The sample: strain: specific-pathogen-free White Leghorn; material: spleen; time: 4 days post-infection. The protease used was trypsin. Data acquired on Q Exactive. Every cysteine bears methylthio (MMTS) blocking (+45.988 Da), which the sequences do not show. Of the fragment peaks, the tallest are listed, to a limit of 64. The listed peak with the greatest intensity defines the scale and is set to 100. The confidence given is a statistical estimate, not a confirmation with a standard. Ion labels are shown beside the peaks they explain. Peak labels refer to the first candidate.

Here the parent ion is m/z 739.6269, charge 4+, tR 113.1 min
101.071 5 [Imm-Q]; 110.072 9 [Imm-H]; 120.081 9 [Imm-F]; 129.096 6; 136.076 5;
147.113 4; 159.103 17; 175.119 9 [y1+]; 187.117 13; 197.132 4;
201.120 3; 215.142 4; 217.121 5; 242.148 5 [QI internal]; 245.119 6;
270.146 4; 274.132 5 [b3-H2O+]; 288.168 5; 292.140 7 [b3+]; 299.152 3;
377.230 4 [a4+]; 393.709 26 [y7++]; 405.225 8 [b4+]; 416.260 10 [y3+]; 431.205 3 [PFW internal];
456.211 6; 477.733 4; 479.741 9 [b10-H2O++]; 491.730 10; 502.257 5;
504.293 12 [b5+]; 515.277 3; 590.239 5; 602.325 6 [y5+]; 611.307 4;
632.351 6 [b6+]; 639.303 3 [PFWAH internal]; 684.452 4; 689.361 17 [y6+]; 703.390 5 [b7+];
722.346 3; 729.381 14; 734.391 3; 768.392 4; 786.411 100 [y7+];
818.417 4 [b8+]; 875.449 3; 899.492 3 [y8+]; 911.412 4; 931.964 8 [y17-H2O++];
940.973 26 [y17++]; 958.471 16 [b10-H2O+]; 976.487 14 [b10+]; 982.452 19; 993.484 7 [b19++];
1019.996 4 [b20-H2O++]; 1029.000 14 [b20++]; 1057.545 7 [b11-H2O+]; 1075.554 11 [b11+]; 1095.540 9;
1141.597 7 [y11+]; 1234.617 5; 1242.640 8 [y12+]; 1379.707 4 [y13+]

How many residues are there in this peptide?
Its length is 28 residues.

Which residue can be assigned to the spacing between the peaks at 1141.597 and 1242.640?
The gap is 101.043, which matches threonine (T), residue mass 101.048.

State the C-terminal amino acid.
Arginine (R).

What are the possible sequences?
GPHLVQADGTVPFWAHTGNAIPSADQIR (very strong)